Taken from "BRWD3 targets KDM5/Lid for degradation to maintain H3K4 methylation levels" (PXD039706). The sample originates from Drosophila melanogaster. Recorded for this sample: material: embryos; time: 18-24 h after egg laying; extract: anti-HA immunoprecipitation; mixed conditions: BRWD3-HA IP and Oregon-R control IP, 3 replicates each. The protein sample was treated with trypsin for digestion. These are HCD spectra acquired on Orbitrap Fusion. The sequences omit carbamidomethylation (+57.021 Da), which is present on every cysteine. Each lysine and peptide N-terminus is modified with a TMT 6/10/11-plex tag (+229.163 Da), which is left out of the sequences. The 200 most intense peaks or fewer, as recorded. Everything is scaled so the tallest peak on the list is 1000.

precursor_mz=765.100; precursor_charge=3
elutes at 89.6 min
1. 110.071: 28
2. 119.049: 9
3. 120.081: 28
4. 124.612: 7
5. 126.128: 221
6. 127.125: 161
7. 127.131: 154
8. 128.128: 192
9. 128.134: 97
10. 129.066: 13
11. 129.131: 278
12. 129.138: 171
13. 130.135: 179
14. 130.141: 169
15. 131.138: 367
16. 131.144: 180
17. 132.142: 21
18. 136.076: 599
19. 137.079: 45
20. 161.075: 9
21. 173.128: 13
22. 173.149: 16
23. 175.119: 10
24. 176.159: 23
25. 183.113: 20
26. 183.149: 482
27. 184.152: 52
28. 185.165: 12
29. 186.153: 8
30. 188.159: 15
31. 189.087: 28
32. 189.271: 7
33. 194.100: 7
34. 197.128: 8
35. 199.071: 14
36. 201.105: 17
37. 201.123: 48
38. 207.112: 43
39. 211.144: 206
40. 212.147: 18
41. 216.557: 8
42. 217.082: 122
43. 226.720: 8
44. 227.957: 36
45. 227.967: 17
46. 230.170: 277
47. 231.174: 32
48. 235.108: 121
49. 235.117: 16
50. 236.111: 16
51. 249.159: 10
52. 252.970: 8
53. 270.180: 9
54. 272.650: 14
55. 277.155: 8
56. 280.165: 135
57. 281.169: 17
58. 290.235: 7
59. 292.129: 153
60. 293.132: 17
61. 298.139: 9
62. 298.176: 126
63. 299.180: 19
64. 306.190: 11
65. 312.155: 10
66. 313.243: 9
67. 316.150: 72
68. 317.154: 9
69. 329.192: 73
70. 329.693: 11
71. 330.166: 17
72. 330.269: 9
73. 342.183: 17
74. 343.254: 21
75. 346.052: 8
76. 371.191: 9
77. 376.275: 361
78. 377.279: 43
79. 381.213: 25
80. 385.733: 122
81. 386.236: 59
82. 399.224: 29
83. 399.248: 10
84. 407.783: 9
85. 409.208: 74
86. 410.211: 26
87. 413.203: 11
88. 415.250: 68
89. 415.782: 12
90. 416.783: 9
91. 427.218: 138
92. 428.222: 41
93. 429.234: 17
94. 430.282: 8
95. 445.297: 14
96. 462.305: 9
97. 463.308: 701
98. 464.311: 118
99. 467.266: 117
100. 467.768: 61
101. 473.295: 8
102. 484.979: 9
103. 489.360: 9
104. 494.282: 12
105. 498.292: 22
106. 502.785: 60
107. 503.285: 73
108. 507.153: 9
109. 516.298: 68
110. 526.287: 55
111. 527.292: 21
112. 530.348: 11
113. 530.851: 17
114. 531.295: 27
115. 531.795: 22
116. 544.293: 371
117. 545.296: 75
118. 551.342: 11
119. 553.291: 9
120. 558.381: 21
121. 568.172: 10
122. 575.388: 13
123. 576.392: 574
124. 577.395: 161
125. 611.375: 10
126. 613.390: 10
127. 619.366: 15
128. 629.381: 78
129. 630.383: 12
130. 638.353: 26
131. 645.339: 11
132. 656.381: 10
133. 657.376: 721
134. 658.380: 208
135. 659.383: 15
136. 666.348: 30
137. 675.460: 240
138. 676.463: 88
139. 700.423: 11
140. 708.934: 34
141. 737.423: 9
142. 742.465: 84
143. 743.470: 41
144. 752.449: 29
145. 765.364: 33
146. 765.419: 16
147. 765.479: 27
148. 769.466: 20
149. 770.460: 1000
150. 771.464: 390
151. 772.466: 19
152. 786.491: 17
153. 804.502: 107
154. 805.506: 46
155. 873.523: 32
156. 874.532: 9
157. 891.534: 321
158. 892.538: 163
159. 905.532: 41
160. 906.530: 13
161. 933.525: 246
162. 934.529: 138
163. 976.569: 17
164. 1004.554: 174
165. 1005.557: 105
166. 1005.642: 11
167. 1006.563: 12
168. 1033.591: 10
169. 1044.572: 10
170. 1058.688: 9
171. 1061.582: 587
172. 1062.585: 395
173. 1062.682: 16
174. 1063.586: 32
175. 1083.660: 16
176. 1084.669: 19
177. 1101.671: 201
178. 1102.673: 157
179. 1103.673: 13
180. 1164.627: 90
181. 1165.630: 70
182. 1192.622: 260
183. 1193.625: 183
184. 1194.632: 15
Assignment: GQELIYAGMPISEVLSK
How sure: confident
Modified residues: only the fixed ones; Formula: C98[13C]8H175N21[15N]2O30S; Explained intensity: 89%; Backbone bonds with an ion: 14 of 16; Precursor neutral mass: 2292.278 Da; Order not fixed by the main ion series: G1-Q2, P10-I11
Fragment annotation: 126.128: tag reporter, 127.125: tag reporter, 127.131: tag reporter, 128.128: tag reporter, 128.134: tag reporter, 129.066: int(AG), 129.131: tag reporter, 129.138: tag reporter, 130.135: tag reporter, 130.141: tag reporter, 131.138: tag reporter, 131.144: tag reporter, 132.142: tag reporter isotope, 136.076: immonium Y, 137.079: immonium Y isotope, 173.128: int(IS-CO), 183.113: int(IS-H2O), 183.149: int(PI-CO), 184.152: int(PI-CO) isotope, 189.087: int(SE-CO), 199.071: int(SE-H2O), 201.123: int(IS), 207.112: int(YA-CO), 211.144: int(PI), 212.147: int(PI) isotope, 217.082: int(SE), 230.170: cleaved tag, 231.174: cleaved tag isotope, 235.108: int(YA), 236.111: int(YA) isotope, 249.159: int(IY-CO), 277.155: int(IY), 280.165: int(PIS-H2O), 281.169: int(PIS-H2O) isotope, 292.129: int(YAG), 293.132: int(YAG) isotope, 298.139: int(SEV-H2O), 298.176: int(PIS), 299.180: int(PIS) isotope, 312.155: int(ISE-H2O), 316.150: int(SEV), 317.154: int(SEV) isotope, 330.166: int(ISE), 342.183: int(MPI), 371.191: int(QEL), 376.275: y1+, 377.279: y1+ isotope, 415.250: b2+, 427.218: int(PISE), 428.222: int(PISE) isotope, 429.234: int(ISEV), 445.297: y2-H2O+, 463.308: y2+, 464.311: y2+ isotope, 516.298: a3+, 526.287: b3-H2O+, 527.292: b3-H2O+ isotope, 544.293: b3+, 545.296: b3+ isotope, 551.342: y8++, 558.381: y3-H2O+, 576.392: y3+, 577.395: y3+ isotope, 629.381: a4+, 630.383: a4+ isotope, 657.376: b4+, 658.380: b4+ isotope, 659.383: b4+ 2nd isotope, 675.460: y4+, 676.463: y4+ isotope, 742.465: a5+, 743.470: a5+ isotope, 752.449: b5-H2O+, 770.460: b5+, 771.464: b5+ isotope, 772.466: b5+ 2nd isotope, 786.491: y5-H2O+, 804.502: y5+, 805.506: y5+ isotope, 873.523: y6-H2O+, 874.532: y6-H2O+ isotope, 891.534: y6+, 892.538: y6+ isotope, 905.532: a6+, 906.530: a6+ isotope, 933.525: b6+, 934.529: b6+ isotope, 976.569: a7+, 1004.554: b7+, 1005.557: b7+ isotope, 1006.563: b7+ 2nd isotope, 1033.591: a8+, 1061.582: b8+, 1062.585: b8+ isotope, 1063.586: b8+ 2nd isotope, 1083.660: y8-H2O+, 1084.669: y8-H2O+ isotope, 1101.671: y8+, 1102.673: y8+ isotope, 1103.673: y8+ 2nd isotope, 1164.627: a9+, 1165.630: a9+ isotope, 1192.622: b9+, 1193.625: b9+ isotope, 1194.632: b9+ 2nd isotope